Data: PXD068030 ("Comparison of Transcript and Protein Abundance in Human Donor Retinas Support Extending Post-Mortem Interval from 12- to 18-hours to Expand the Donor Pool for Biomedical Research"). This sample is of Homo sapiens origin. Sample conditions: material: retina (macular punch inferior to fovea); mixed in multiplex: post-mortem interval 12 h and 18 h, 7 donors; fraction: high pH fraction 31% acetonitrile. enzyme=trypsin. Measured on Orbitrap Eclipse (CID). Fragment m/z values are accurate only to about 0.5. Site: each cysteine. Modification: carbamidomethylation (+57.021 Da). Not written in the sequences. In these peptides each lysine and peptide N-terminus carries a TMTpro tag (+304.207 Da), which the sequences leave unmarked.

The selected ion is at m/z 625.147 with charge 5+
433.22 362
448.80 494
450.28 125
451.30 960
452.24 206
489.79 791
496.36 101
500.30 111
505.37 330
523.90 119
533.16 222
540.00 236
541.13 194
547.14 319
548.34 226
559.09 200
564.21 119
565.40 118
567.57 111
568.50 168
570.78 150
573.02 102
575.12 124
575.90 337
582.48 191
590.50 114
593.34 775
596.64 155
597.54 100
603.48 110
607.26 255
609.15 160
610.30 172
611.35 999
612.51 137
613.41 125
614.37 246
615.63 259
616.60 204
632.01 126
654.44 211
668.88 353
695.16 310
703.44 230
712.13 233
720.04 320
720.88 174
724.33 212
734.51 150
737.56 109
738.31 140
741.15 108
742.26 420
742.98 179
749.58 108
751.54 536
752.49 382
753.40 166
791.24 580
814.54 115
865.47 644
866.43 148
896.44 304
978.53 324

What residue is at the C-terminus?
Residue: lysine (K).

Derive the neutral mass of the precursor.
Multiplying (m/z − 1.00728) by 5 gives a neutral mass of 3120.699 Da.

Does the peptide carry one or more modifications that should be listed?
No, nothing to report.

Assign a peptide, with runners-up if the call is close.
LAERPYIIAGLHFDQEVNHYK [98%]

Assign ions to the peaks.
y1 = 451.30, y2 = 614.37, y4 = 865.47, y7^2+ = 611.35, y8^2+ = 668.88, y12^2+ = 896.44, b10^2+ = 695.16, b18^3+ = 791.24, y4^2+ or y1-H2O = 433.22, b12^3+ or y6^2+ = 547.14, b11^2+ or y3 = 751.54, y1 isotope = 452.24, y4 isotope = 866.43